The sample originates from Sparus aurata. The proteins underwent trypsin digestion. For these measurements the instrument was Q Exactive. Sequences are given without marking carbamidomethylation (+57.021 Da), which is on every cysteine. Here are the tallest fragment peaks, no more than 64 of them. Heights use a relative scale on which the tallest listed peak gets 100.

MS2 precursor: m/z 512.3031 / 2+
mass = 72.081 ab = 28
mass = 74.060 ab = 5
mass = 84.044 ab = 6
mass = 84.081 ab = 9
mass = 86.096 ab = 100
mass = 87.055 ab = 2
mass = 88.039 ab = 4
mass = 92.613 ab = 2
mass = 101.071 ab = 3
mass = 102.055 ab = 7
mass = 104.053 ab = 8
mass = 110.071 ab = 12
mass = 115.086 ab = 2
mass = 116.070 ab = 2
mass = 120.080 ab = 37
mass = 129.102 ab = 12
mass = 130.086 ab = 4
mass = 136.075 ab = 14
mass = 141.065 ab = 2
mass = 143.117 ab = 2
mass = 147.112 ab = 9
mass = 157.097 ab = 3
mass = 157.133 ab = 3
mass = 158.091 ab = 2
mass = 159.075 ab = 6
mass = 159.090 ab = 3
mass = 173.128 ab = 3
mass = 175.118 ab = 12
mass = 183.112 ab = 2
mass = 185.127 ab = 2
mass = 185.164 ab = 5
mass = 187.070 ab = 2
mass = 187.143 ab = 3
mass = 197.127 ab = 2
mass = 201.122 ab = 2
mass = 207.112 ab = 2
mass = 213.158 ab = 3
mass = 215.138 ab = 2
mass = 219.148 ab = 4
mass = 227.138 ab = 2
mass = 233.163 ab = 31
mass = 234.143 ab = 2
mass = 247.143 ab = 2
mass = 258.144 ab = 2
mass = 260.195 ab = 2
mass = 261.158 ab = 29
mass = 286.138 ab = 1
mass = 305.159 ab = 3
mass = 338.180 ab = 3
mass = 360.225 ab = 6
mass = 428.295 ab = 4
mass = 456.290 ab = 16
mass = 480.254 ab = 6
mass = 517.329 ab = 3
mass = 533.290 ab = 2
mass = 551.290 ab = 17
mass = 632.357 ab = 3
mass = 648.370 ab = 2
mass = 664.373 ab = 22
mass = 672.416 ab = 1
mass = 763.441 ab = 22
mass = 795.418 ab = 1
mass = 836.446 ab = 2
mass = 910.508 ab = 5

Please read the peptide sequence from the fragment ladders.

Since the precursor at m/z 512.3031 has charge 2+, its neutral mass is 1022.592 Da.

Series: y; read from: C-terminus; start: water plus a proton (19.018):
y1 175.118: +156.100 = R
y 480.254: +305.136 = an open gap
y 551.290: +71.036 = A
y 664.373: +113.083 = L/I
y 763.441: +99.068 = V
y 910.508: +147.067 = F
MH+ minus the last y ion: 113.09 = L/I

Take a proton (1.007) as the start and read the b series from the N-terminus:
b2 261.158: +260.151 = a gap that fits F + L/I (order open)
b3 360.225: +99.067 = V

Putting the steps together: LFVLA(305.136 Da)R. This is not a full sequence. I and L are not distinguished.

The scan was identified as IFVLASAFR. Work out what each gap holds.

305.136 = SAF (calculated 305.138)
Calculated mass 1022.591 Da; observed 1022.592 Da.

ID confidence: secure
Fragment matches: immonium V (72.081) | immonium L/I (86.096) | immonium F (120.080) | int(AS-H2O) (141.065) | int(LA-CO) (157.133) | y1-NH3 (158.091) | int(AS) (159.075) | y1 (175.118) | int(LA) (185.127) | int(VL-CO) (185.164) | int(VL) (213.158) | int(FV-CO) (219.148) | a2 (233.163) | int(FV) (247.143) | b2 (261.158) | y2-NH3 (305.159) | b3 (360.225) | y4 (480.254) | y5 (551.290) | y6 (664.373) | y7 (763.441) | y8 (910.508)